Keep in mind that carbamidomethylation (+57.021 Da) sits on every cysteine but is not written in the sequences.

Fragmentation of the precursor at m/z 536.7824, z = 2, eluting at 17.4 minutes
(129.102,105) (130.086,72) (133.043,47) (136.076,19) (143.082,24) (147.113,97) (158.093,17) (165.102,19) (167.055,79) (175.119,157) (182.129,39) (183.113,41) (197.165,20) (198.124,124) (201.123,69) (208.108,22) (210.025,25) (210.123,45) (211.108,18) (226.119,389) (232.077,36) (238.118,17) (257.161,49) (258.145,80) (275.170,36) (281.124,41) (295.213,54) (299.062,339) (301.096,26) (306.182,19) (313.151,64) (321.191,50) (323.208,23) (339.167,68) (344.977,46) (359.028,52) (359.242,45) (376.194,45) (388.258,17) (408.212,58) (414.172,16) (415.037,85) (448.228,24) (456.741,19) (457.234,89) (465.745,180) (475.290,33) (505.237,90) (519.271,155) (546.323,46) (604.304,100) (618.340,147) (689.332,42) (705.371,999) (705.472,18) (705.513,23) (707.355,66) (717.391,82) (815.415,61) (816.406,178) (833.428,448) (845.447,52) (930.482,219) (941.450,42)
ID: AAPQSVCALR (almost certain, 99%)
Modifications: only the fixed ones
Bond coverage: 7 of 9
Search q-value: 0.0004
Source protein: Alpha-2-macroglobulin (A2M, P01023)
Taxon: Homo sapiens
Peptide ends: one end was not made by the enzyme
Order not fixed by the main ion series: A8-L9
Assigned peaks:
(129.102,105)[unknown] (130.086,72)[unknown] (133.043,47)[C(cam) immonium] (136.076,19)[unknown] (143.082,24)[b2] (147.113,97)[unknown] (158.093,17)[y1-NH3] (165.102,19)[unknown] (167.055,79)[unknown] (175.119,157)[y1] (182.129,39)[unknown] (183.113,41)[unknown] (197.165,20)[unknown] (198.124,124)[internal PQ-CO] (201.123,69)[unknown] (208.108,22)[unknown] (210.025,25)[unknown] (210.123,45)[unknown] (211.108,18)[unknown] (226.119,389)[internal PQ] (232.077,36)[internal CA] (238.118,17)[unknown] (257.161,49)[unknown] (258.145,80)[unknown] (275.170,36)[unknown] (281.124,41)[unknown] (295.213,54)[unknown] (299.062,339)[unknown] (301.096,26)[unknown] (306.182,19)[unknown] (313.151,64)[internal PQS] (321.191,50)[unknown] (323.208,23)[unknown] (339.167,68)[unknown] (344.977,46)[unknown] (359.028,52)[unknown] (359.242,45)[y3] (376.194,45)[unknown] (388.258,17)[unknown] (408.212,58)[y7-H2O²⁺] (414.172,16)[unknown] (415.037,85)[unknown] (448.228,24)[unknown] (456.741,19)[y8-H2O²⁺] (457.234,89)[y8-NH3²⁺] (465.745,180)[y8²⁺] (475.290,33)[unknown] (505.237,90)[unknown] (519.271,155)[y4] (546.323,46)[unknown] (604.304,100)[unknown] (618.340,147)[y5] (689.332,42)[unknown] (705.371,999)[y6] (705.472,18)[unknown] (705.513,23)[unknown] (707.355,66)[unknown] (717.391,82)[unknown] (815.415,61)[y7-H2O] (816.406,178)[y7-NH3] (833.428,448)[y7] (845.447,52)[unknown] (930.482,219)[y8] (941.450,42)[unknown]

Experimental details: Biological source: Homo sapiens. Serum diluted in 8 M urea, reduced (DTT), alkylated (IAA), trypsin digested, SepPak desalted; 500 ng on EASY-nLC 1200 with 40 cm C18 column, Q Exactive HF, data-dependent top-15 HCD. Conditions of this sample: material: serum; clinical group: HLA-conferred type 1 diabetes risk. Protein digestion was performed with trypsin. The measurements used Q Exactive HF as the mass spectrometer and HCD for fragmentation.